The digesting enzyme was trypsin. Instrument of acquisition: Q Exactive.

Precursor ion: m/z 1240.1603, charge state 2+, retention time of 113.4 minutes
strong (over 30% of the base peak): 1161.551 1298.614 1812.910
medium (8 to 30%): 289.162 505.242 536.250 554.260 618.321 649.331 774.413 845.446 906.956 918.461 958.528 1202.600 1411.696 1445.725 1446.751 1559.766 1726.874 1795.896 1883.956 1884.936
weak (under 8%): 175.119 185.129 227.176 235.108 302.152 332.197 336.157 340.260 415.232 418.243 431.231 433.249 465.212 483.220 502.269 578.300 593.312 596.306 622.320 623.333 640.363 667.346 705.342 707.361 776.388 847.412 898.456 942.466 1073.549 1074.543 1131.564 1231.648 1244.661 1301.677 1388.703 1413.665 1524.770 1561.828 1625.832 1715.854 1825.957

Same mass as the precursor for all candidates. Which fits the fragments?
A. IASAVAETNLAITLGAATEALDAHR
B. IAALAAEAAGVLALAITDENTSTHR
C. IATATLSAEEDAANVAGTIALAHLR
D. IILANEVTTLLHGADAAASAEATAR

The answer is D. The counts of b and y ions that match are 2 for A, 3 for B, 2 for C and 16 for D.

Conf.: very high, 99%
Fragment ions: y1 (175.119), b2 (227.176), b3 (340.260), y4 (418.243), y6 (618.321), y7 (705.342), y8 (776.388), y9 (847.412), y10 (918.461), b20-NH3++ (958.528), y13 (1161.551), p-NH3++ (1231.648), y14 (1298.614), y15 (1411.696), y16 (1524.770), y17 (1625.832), y18 (1726.874), y19 (1825.957)
Likely interfering peptide: IAFTYAPGVNGSVEDIAGVLSENR, 2+, precursor 1240.12. Ions: b2 (185.129), y2 (289.162), b3 (332.197), b4 (433.249), b5 (596.306), b6 (667.346), y7 (774.413), y8 (845.446), y11 (1202.600), y12 (1301.677), y13 (1388.703), y14 (1445.725), y15 (1559.766), y17 (1715.854), y18 (1812.910), y19 (1883.956)